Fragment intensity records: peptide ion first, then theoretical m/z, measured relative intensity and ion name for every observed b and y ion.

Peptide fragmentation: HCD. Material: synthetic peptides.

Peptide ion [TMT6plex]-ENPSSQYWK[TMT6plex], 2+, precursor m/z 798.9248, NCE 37
359.213 98 b1
376.276 80 y1
473.256 100 b2
562.355 76 y2
570.308 11 b3
657.341 18 b4
725.418 50 y3
744.373 22 b5
853.477 14 y4
872.431 42 b6
940.509 26 y5
1027.541 13 y6
1035.495 34 b7
1124.594 51 y7
1221.574 15 b8
1238.637 22 y8

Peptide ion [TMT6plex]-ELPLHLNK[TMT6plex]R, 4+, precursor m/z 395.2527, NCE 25
175.119 2 y1
299.526 29 y5+++
323.714 6 y3++
359.213 17 b1
369.571 9 y7+++
380.256 46 y4++
407.266 3 y8+++
410.250 6 b5++
448.785 100 y5++
468.631 3 b8+++
472.297 64 b2
505.327 24 y6++
553.853 14 y7++
569.350 3 b3
610.395 1 y8++
682.434 22 b4

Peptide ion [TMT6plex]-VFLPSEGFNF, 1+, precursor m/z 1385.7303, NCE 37
280.129 1 y2
329.239 61 b1
476.307 100 b2
589.391 33 b3
686.444 1 b4
773.476 3 b5
797.346 2 y7
902.518 3 b6
959.540 2 b7

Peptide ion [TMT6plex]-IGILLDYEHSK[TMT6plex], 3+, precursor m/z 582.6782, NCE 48
300.687 12 y3++
343.254 25 b1
376.276 37 y1
400.276 77 b2
463.308 100 y2
513.360 95 b3
600.367 20 y3
626.444 55 b4
729.409 3 y4
739.528 8 b5
854.555 38 b6
892.473 2 y5
1007.500 1 y6
1017.618 2 b7